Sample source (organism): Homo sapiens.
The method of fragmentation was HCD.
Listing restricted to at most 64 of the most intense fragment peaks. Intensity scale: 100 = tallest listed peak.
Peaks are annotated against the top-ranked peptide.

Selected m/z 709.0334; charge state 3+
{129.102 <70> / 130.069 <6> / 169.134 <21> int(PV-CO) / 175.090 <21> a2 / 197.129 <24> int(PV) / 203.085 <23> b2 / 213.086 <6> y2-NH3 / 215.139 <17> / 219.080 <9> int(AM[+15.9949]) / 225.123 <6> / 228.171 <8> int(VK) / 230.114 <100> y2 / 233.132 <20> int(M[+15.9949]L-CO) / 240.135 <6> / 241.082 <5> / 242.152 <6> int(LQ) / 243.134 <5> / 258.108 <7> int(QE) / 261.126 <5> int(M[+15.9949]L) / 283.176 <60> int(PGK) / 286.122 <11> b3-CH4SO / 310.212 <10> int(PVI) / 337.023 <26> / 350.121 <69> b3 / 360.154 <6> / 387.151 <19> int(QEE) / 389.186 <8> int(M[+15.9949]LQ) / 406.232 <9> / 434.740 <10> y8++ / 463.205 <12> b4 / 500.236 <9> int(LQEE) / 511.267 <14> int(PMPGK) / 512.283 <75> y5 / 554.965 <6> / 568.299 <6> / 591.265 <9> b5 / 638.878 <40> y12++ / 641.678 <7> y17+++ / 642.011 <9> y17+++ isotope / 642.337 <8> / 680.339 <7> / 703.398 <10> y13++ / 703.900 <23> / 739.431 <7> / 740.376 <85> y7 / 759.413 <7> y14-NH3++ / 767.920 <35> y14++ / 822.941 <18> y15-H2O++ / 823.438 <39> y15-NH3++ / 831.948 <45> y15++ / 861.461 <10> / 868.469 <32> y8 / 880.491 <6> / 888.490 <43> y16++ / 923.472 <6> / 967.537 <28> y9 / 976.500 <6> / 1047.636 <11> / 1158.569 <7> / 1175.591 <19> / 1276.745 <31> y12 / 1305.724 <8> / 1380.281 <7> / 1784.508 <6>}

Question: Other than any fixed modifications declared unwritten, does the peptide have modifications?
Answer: Yes. Modification(s): oxidation on M3.

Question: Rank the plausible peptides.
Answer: MAM[+15.9949]LQEEPVIVKPMPGKPN (0.85); M[+15.9949]AMLQEEPVIVKPMPGKPN (0.15)
Positional isomers that this scan does not fully resolve.